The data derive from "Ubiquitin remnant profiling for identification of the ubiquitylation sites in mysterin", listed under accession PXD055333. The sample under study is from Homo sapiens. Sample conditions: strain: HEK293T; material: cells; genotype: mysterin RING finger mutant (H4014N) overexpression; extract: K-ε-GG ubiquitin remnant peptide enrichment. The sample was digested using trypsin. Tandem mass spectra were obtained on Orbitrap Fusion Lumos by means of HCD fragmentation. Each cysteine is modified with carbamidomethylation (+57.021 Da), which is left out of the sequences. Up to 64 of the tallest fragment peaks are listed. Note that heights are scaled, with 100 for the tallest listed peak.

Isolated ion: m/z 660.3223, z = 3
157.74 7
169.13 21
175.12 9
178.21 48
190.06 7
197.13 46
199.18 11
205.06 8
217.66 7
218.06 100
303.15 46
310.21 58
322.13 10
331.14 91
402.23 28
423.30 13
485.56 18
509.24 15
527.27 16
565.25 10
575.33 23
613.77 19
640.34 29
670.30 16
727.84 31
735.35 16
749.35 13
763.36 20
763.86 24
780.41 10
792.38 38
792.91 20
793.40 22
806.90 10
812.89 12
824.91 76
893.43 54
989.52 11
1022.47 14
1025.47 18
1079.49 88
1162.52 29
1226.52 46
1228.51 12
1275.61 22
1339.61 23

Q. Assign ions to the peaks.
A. 175.12 y1; 575.33 y4; 735.35 y5; 792.38 y6; 893.43 y7; 1022.47 y8; 1079.49 y9; 1226.52 y10; 613.77 y10++; 1339.61 y11; 670.30 y11++; 824.91 y14++; 218.06 b2; 331.14 b3; 527.27 b5; 640.34 b6; 1162.52 y10-CH4SO; 1275.61 y11-CH4SO; 792.91 y14-CH4SO++; 190.06 a2; 303.15 a3; 169.13 internal PV-CO; 197.13 internal PV; 205.06 internal M[Oxidation]G; 310.21 internal IPV; 423.30 internal IPVI

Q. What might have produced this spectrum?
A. CGIPVIIM[Oxidation]GETGCGK[GG]TR (0.99)